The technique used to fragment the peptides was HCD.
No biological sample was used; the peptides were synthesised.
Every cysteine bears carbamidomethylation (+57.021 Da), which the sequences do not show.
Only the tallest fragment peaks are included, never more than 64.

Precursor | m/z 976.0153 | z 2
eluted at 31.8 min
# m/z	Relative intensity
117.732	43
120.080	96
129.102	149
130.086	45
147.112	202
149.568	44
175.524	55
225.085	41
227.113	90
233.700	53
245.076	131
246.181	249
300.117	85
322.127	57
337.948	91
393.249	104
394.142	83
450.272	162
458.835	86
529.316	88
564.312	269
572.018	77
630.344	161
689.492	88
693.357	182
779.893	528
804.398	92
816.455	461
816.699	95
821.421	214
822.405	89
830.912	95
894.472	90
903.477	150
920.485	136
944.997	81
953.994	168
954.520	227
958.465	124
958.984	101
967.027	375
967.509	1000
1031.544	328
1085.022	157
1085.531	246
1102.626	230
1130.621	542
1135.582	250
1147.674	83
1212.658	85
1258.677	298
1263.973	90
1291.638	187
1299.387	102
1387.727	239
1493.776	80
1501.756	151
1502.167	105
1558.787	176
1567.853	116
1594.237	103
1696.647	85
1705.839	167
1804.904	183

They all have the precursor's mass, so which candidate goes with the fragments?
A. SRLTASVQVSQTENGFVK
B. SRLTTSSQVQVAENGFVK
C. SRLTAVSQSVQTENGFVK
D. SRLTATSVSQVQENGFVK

Best fit: D

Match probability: 0.99
Peak identities:
ion	m/z
prec-NH3^2+	967.509
b11	1130.621
b15^2+	779.893
b8	816.455
prec-H2O^2+	967.027
b10	1031.544
b12	1258.677
y5	564.312
y10	1135.582
y2	246.181
b13	1387.727
a11	1102.626
y7	821.421
y1	147.112
b17	1804.904
y6	693.357
b15	1558.787
b16	1705.839
y4	450.272
b14	1501.756
b9	903.477
y1-H2O	129.102
y8	920.485
y3	393.249
immonium F	120.080
y7-NH3	804.398
b2-NH3	227.113
b5	529.316
y14	1493.776
y1-NH3	130.086